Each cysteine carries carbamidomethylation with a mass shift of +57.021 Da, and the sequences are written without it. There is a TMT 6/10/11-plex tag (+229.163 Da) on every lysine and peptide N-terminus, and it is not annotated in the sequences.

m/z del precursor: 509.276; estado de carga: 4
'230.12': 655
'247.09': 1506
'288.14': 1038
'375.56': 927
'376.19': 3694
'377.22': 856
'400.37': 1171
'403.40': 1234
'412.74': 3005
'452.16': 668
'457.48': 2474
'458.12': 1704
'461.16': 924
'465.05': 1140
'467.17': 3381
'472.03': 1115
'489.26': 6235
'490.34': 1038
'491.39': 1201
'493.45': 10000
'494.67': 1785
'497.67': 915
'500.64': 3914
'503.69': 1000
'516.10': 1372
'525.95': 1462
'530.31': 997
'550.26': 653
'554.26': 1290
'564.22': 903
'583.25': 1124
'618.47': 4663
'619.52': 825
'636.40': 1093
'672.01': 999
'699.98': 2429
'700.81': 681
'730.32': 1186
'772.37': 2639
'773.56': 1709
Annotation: 489.26 -> y2, 618.47 -> b9²⁺, 376.19 -> y1, 467.17 -> b10³⁺, 412.74 -> b9³⁺ or y8³⁺, 457.48 -> b6²⁺, 699.98 -> b10²⁺, 525.95 -> b7²⁺, 554.26 -> b8²⁺, 636.40 -> y3, 490.34 -> y2 isotope, 564.22 -> y12³⁺, 377.22 -> y1 isotope
ID: DSLRPDHGQYM(ox)IK, probability 0.99
PTMs: oxidation on M11 | Theoretical neutral mass: 2033.0770 Da | Protein match: Titin (Ttn, A2ASS6)

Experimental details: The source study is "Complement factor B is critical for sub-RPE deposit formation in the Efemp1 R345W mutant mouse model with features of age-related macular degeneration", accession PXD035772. The sample under study is from Mus musculus. Cleavage enzyme: trypsin. Mass spectrometer Orbitrap Fusion Lumos, fragmentation CID. MS2 resolution: low (0.5 m/z tolerance).